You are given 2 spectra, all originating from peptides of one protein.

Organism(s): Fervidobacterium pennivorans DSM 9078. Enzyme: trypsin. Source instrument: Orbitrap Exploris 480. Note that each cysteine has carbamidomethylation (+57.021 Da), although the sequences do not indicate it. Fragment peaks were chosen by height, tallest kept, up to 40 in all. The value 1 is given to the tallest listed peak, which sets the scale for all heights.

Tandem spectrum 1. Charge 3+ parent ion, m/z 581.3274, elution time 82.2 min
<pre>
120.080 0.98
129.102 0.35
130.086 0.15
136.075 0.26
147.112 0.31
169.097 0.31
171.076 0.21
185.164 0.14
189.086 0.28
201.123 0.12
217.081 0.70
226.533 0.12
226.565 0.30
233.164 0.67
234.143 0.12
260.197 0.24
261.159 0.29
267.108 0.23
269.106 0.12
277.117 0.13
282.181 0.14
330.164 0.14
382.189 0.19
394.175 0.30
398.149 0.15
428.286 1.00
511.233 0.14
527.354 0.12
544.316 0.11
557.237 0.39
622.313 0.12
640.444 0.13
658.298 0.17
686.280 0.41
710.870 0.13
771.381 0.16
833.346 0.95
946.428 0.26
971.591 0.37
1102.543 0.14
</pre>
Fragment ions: 147.112 is y(1) +K, 260.197 is y(2) +I, 428.286 is y(4) +PA, 527.354 is y(5) +V, 640.444 is y(6) +L, 971.591 is y(9) +PYA, 261.159 is b(2) +IF, 771.381 is b(6), 1102.543 is b(9) +PYA, 129.102 is y(1)-H2O, 130.086 is y(1)-NH3, 233.164 is a(2), 169.097 is internal PA, 267.108 is internal HE, 269.106 is internal MH, 282.181 is internal PAI, 382.189 is internal LMH, 398.149 is internal MHE, 511.233 is internal LMHE, 544.316 is internal PYALV, 120.080 is imm(F), 136.075 is imm(Y)
Best candidate: IFLMHEPYALVPAIK, 99%

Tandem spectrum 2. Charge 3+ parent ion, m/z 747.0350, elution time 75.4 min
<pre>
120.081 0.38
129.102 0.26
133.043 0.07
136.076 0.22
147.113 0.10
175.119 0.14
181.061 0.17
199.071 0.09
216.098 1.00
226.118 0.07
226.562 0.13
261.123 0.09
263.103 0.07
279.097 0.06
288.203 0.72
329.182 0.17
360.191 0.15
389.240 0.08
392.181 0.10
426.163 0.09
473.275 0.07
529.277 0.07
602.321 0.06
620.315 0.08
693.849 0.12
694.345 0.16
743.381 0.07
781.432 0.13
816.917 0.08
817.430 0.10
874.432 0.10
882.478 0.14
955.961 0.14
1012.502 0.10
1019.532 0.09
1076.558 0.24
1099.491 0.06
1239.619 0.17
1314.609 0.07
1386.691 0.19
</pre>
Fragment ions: 175.119 is y(1) +R, 288.203 is y(2) +I, 781.432 is y(6), 882.478 is y(7) +T, 1019.532 is y(8) +H, 1076.558 is y(9) +G, 1239.619 is y(10) +Y, 620.315 is y(10)++, 1386.691 is y(11) +F, 693.849 is y(11)++, 743.381 is y(12)++ +V, 816.917 is y(13)++ +F, 874.432 is y(14)++ +D, 955.961 is y(15)++ +Y, 1012.502 is y(16)++ +L, 216.098 is b(2) +SQ, 329.182 is b(3) +L, 199.071 is b(2)-NH3, 263.103 is internal DF, 279.097 is internal YD, 392.181 is internal LYD, 426.163 is internal YDF, 120.081 is imm(F), 136.076 is imm(Y), 694.345 is y(11)++ isotope
Best candidate: SQLYDFVFYGHTHQIDIR, 99%

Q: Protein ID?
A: Phosphoesterase (Ferpe_0607, H9UB44).

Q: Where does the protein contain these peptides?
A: IFLMHEPYALVPAIK (102-116), SQLYDFVFYGHTHQIDIR (117-134).

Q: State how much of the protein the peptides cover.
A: Residues covered: 33; residues in the protein: 172; coverage: 19%.